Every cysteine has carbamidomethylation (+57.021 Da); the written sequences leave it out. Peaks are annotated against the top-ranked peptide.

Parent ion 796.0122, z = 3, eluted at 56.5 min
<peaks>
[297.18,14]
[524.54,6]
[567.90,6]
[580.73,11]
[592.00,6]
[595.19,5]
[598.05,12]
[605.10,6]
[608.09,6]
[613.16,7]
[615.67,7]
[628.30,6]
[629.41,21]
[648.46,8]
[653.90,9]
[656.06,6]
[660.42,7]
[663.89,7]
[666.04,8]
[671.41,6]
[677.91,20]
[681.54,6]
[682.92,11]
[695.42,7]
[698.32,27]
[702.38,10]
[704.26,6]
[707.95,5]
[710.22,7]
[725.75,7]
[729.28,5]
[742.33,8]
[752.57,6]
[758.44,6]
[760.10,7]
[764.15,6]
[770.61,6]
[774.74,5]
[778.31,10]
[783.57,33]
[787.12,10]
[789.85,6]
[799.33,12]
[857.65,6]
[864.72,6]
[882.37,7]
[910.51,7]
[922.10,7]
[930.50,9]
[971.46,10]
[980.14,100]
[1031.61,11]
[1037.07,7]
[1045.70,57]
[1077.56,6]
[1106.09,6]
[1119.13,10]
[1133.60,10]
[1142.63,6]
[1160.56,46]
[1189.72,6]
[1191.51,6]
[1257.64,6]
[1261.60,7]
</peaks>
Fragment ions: 297.18 y2 +FM, 698.32 b7, 910.51 b9 +PD, 1160.56 b11 +HL, 580.73 b11(2+), 1257.64 b12 +P, 629.41 b12(2+), 677.91 b13(2+) +P, 783.57 b15(2+) +PN, 980.14 b18(2+) +YDD, 653.90 b18(3+), 1045.70 b19(2+) +M, 1119.13 b20(2+) +F, 778.31 b8-NH3
Best hit: ANRSGPDPDHLPPPNYDDMFM, 99%
Modified residues: none; Formula: C103H148N28O34S2; Error: -0.3 ppm; Matched intensity: 51%; Bond coverage: 9 of 20; From protein: Proteasome inhibitor PI31 subunit (PSMF1, A0A6J0SCR7); Location: 254-274; Species: Pogona vitticeps; Order not shown by the fragments: A1-D7, P8-D9, H10-L11, P14-N15, Y16-D18

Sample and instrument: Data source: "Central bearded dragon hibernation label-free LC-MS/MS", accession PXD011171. The material is from Pogona vitticeps. The digestion used trypsin. Measured on Orbitrap Fusion Lumos. Expect fragment mass errors of up to 0.5 m/z.